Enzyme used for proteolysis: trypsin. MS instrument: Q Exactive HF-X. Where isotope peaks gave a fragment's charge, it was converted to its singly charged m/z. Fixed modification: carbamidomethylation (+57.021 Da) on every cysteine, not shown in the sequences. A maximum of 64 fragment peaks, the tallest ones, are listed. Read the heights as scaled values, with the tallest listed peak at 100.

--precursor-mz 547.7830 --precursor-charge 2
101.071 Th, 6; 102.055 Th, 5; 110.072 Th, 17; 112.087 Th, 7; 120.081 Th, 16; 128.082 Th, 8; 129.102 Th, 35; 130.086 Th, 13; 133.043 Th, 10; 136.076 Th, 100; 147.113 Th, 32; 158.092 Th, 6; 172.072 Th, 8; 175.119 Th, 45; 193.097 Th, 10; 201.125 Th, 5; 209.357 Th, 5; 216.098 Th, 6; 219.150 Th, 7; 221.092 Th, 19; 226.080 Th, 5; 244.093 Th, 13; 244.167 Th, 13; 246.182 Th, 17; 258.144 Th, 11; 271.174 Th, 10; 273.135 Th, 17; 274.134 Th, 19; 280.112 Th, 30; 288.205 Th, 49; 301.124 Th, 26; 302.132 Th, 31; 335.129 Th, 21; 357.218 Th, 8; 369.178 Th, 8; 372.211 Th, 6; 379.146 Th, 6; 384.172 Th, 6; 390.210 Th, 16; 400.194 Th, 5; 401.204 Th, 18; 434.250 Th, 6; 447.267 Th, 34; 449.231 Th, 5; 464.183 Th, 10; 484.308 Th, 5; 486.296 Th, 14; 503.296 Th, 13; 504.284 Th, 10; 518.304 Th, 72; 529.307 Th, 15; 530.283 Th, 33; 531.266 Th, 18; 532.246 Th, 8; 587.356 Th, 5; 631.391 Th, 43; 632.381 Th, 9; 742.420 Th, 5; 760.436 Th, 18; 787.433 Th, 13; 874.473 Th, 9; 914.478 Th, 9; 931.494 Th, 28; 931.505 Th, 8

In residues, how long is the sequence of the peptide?
10 residues in total.

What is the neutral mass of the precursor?
By the relation M = (m/z − 1.00728) × 2, M is 1093.551 Da.

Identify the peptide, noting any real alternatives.
YGNELAGSRK
ID confidence: near certain

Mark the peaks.
102.055 = immonium E | 112.087 = immonium R-NH3 | 129.102 = y1-H2O | 130.086 = y1-NH3 | 136.076 = immonium Y | 147.113 = y1 | 193.097 = a2 | 216.098 = internal AGS | 221.092 = b2 | 447.267 = y4 | 518.304 = y5 | 631.391 = y6 | 742.420 = y7-H2O | 760.436 = y7 | 874.473 = y8 | 931.494 = y9

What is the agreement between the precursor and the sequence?
Error -0.2 ppm vs. calculated m/z 547.7831.

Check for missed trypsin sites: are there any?
1 altogether: after R9.

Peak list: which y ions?
y1, y4, y5, y6, y7, y8 and y9.